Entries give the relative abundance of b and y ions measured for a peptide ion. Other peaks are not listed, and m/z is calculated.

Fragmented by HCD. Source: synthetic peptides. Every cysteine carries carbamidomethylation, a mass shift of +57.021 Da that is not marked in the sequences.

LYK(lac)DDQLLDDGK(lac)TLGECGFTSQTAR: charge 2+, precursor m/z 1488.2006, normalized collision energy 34
175.119 768 y(1)+
246.156 332 y(2)+
277.155 205 b(2)+
347.204 516 y(3)+
475.262 300 y(4)+
477.271 999 b(3)+
562.294 752 y(5)+
592.298 446 b(4)+
663.342 743 y(6)+
707.325 373 b(5)+
810.410 248 y(7)+
835.383 485 b(6)+
867.432 944 y(8)+
948.467 658 b(7)+
1213.527 334 y(11)+
1684.796 449 y(15)+

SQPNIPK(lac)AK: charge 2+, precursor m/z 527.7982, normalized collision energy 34
147.113 135 y(1)+
216.098 352 b(2)+
218.150 47 y(2)+
258.163 9 y(4)++
418.266 42 y(3)+
420.253 240 y(7)++
515.319 999 y(4)+
628.403 149 y(5)+
742.446 131 y(6)+
839.499 699 y(7)+

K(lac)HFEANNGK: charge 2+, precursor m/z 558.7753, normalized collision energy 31
147.113 140 y(1)+
204.134 300 y(2)+
252.132 28 y(5)++
318.177 25 y(3)+
338.182 999 b(2)+
390.188 13 y(7)++
400.190 16 b(6)++
432.220 351 y(4)+
458.717 605 y(8)++
485.251 171 b(3)+
503.257 134 y(5)+
614.293 22 b(4)+
632.300 136 y(6)+
685.330 259 b(5)+
779.368 559 y(7)+
799.373 91 b(6)+
913.416 52 b(7)+
916.427 244 y(8)+

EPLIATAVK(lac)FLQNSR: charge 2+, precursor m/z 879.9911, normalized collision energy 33
175.119 87 y(1)+
227.103 65 b(2)+
262.151 52 y(2)+
340.187 143 b(3)+
376.194 93 y(3)+
453.271 93 b(4)+
482.764 10 y(7)++
504.252 171 y(4)+
524.308 56 b(5)+
532.298 7 y(8)++
617.337 141 y(5)+
618.341 51 y(10)++
625.356 16 b(6)+
696.393 23 b(7)+
764.405 295 y(6)+
795.461 11 b(8)+
964.521 524 y(7)+
1063.589 465 y(8)+
1134.627 462 y(9)+
1235.674 739 y(10)+
1306.711 999 y(11)+
1419.795 256 y(12)+
1532.880 67 y(13)+
1584.863 10 b(14)+

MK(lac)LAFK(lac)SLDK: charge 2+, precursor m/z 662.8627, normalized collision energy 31
147.113 144 y(1)+
262.140 152 y(2)+
332.164 781 b(2)+
375.224 130 y(3)+
405.224 32 y(6)++
440.742 4 y(7)++
445.248 224 b(3)+
462.256 269 y(4)+
497.284 9 y(8)++
516.285 168 b(4)+
532.296 203 b(8)++
597.342 60 y(9)++
662.372 978 y(5)+
663.353 999 b(5)+
809.440 289 y(6)+
863.470 10 b(6)+
880.477 617 y(7)+
993.562 815 y(8)+
1063.586 139 b(8)+
1178.613 4 b(9)+
1193.678 46 y(9)+

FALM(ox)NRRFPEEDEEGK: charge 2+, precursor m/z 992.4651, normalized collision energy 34
147.113 393 y(1)+
219.113 67 b(2)+
333.177 999 y(3)+
462.219 548 y(4)+
749.376 121 b(6)+
905.477 132 b(7)+
1052.546 114 b(8)+
1149.599 241 b(9)+
1278.641 373 b(10)+

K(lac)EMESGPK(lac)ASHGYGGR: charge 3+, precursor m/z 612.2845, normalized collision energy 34
175.119 129 y(1)+
232.140 46 y(2)+
289.162 217 y(3)+
323.656 118 y(6)++
330.166 872 b(2)+
367.172 58 y(7)++
402.691 52 y(8)++
452.225 154 y(4)+
461.206 352 b(3)+
502.749 78 y(9)++
509.247 803 y(5)+
551.275 775 y(10)++
579.786 754 y(11)++
590.249 55 b(4)+
595.274 28 b(10)++
623.302 945 y(12)++
646.306 505 y(6)+
677.281 15 b(5)+
687.823 309 y(13)++
733.338 984 y(7)+
753.344 587 y(14)++
804.375 999 y(8)+
817.865 183 y(15)++
831.355 19 b(7)+
1004.491 235 y(9)+
1101.544 323 y(10)+
1158.565 239 y(11)+
1189.541 15 b(10)+
1245.597 286 y(12)+
1374.640 66 y(13)+

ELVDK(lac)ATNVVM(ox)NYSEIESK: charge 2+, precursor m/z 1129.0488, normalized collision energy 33
147.113 604 y(1)+
234.145 814 y(2)+
243.134 999 b(2)+
363.187 602 y(3)+
476.271 456 y(4)+
605.314 200 y(5)+
692.346 803 y(6)+
728.383 212 b(6)+
855.409 369 y(7)+
958.451 137 y(16)++
969.452 551 y(8)+
1042.542 231 b(9)+
1116.488 794 y(9)+
1215.556 612 y(10)+
1314.625 243 y(11)+
1529.715 368 y(13)+
1600.752 321 y(14)+

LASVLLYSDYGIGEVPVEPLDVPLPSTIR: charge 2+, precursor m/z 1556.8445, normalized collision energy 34
175.119 221 y(1)+
272.160 131 b(3)+
371.229 219 b(4)+
484.313 162 b(5)+
573.336 426 y(5)+
783.472 670 y(7)+
882.541 899 y(8)+
1207.704 589 y(11)+
1532.868 999 y(14)+
1818.001 256 y(17)+

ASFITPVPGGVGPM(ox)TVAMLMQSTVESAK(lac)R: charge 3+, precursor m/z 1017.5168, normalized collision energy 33
159.076 26 b(2)+
175.119 329 y(1)+
306.145 344 b(3)+
375.235 193 y(2)+
419.229 248 b(4)+
446.272 169 y(3)+
475.251 44 y(8)++
520.277 467 b(5)+
533.304 691 y(4)+
617.329 109 b(6)+
662.347 655 y(5)+
716.398 359 b(7)+
761.415 349 y(6)+
862.463 503 y(7)+
949.495 999 y(8)+
1026.562 51 b(11)+
1062.529 44 y(19)++
1077.553 796 y(9)+
1083.583 33 b(12)+
1168.076 233 y(22)++
1208.594 868 y(10)+
1321.678 369 y(11)+
1452.719 257 y(12)+
1523.756 421 y(13)+
1622.824 66 y(14)+

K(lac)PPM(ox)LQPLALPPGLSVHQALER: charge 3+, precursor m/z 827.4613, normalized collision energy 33
175.119 79 y(1)+
298.176 40 b(2)+
304.162 9 y(2)+
328.178 7 b(5)++
377.204 28 y(6)++
392.207 103 b(6)++
395.229 17 b(3)+
417.246 10 y(3)+
426.738 5 y(7)++
440.733 108 b(7)++
470.254 15 y(8)++
488.283 32 y(4)+
497.276 36 b(8)++
526.796 11 y(9)++
532.794 18 b(9)++
542.264 50 b(4)+
555.307 30 y(10)++
603.833 220 y(11)++
616.341 35 y(5)+
652.359 999 y(12)++
655.348 35 b(5)+
708.902 17 y(13)++
753.400 88 y(6)+
783.407 293 b(6)+
849.489 16 y(16)++
852.469 41 y(7)+
939.501 102 y(8)+
1052.585 29 y(9)+
1064.581 150 b(9)+
1092.104 7 y(20)++
1109.606 82 y(10)+
1177.665 119 b(10)+
1206.659 357 y(11)+
1303.712 539 y(12)+
1416.796 33 y(13)+
1487.833 31 y(14)+
1600.917 6 y(15)+
1697.970 21 y(16)+

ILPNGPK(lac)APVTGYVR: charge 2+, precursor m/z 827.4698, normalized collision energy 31
175.119 524 y(1)+
227.175 113 b(2)+
274.187 21 y(2)+
437.251 15 y(3)+
438.271 15 b(4)+
494.272 53 y(4)+
495.293 24 b(5)+
580.327 169 y(10)++
580.837 169 b(11)++
595.320 33 y(5)+
608.838 136 y(11)++
609.348 149 b(12)++
665.859 15 y(12)++
714.386 911 y(13)++
770.928 22 y(14)++
791.441 999 y(7)+
862.478 349 y(8)+
1062.594 48 y(9)+
1159.647 245 y(10)+
1160.667 64 b(11)+
1216.668 246 y(11)+
1217.689 135 b(12)+
1330.711 141 y(12)+
1427.764 127 y(13)+